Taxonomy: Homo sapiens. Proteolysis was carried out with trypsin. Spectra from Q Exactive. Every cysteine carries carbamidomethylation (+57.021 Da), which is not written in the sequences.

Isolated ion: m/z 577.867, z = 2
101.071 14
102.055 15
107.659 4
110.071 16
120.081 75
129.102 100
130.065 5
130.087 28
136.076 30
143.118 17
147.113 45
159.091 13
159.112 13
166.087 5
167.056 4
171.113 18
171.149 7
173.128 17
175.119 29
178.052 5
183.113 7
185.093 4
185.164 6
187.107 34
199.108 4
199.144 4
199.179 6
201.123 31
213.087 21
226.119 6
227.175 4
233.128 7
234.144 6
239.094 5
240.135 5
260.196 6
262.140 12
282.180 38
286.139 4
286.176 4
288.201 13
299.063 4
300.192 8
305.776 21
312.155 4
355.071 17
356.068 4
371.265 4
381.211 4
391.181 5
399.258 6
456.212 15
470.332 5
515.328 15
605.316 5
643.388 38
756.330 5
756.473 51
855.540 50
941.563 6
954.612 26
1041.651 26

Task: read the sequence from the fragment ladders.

The precursor ion (m/z 577.867, charge 2+) has a neutral mass of 1153.719 Da.

From the C-terminus, the y series, with water plus one proton (19.018) as its origin:
y1 175.119: +156.101 = R
y2 288.201: +113.082 = L/I
y4 515.328: +227.127 = a gap that may be A + R, or L/I + N, or Q + V (this step gives no order)
y5 643.388: +128.060 = Q
y6 756.473: +113.085 = L/I
y7 855.540: +99.067 = V
y8 954.612: +99.072 = V
y9 1041.651: +87.039 = S
Gap between the last y ion and the whole peptide (MH+): 113.08 = L/I

b series (read from the N-terminus; start 1.007, a proton):
b2 201.123: +200.116 = a gap that may be L/I + S, or T + V (this step gives no order)
b3 300.192: +99.069 = V
b4 399.258: +99.066 = V

Result: LSVVLQ[227.127 Da]LR, incomplete where a mass is shown. Any L could be I.

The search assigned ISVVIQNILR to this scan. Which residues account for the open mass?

227.127: NI, 227.127 by calculation
The peptide's calculated mass is 1153.718 Da.

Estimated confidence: almost certain
Ion assignments:
| m/z | ion |
|---|---|
| 101.071 | imm. Q |
| 173.128 | a2 |
| 175.119 | y1 |
| 183.113 | b2-H2O |
| 201.123 | b2 |
| 282.180 | b3-H2O |
| 286.176 | internal SVV |
| 288.201 | y2 |
| 300.192 | b3 |
| 371.265 | a4 |
| 399.258 | b4 |
| 515.328 | y4 |
| 643.388 | y5 |
| 756.473 | y6 |
| 855.540 | y7 |
| 954.612 | y8 |
| 1041.651 | y9 |